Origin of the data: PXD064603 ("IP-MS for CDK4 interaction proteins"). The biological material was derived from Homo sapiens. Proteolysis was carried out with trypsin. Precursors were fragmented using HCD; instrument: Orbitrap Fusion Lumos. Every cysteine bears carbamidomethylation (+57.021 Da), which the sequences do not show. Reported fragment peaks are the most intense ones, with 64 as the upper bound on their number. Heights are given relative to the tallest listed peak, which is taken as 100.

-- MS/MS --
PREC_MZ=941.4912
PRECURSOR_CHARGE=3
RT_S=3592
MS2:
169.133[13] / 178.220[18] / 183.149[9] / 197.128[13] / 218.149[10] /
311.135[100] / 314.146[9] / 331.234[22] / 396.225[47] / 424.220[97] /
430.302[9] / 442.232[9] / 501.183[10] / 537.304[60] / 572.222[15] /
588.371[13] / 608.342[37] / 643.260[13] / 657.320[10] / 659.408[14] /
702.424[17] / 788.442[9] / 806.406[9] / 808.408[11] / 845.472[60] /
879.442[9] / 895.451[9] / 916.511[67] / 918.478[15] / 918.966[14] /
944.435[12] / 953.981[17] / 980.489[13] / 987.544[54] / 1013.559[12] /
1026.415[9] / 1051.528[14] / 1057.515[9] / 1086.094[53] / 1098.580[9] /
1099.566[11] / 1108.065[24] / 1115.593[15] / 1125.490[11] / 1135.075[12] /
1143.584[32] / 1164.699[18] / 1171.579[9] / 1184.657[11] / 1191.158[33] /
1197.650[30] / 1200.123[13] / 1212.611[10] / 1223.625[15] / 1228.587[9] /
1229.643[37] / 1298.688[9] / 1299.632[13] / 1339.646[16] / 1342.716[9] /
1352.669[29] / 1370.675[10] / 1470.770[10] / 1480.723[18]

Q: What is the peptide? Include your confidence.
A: (pyro)-QAQILASEAEKAEQINQAAGEASAVLAK, 99%

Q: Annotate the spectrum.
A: 218.149 (y2), 331.234 (y3), 430.302 (y4), 588.371 (y6), 659.408 (y7), 788.442 (y8), 845.472 (y9), 916.511 (y10), 987.544 (y11), 1115.593 (y12), 1229.643 (y13), 1342.716 (y14), 1108.065 (y22++), 1143.584 (y23++), 1200.123 (y24++), 311.135 (b3), 424.220 (b4), 537.304 (b5), 608.342 (b6), 895.451 (b9), 1223.625 (b12), 1352.669 (b13), 1480.723 (b14), 953.981 (b18++), 1098.580 (y12-NH3), 1212.611 (y13-NH3), 1135.075 (y23-NH3++), 806.406 (b8-H2O), 980.489 (b19-H2O++), 396.225 (a4), 314.146 (internal-NQA), 442.232 (internal-AEQI)

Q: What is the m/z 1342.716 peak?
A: For m/z 1342.716, the assignment is y14: the last 14 residues (INQAAGEASAVLAK), charge 1+.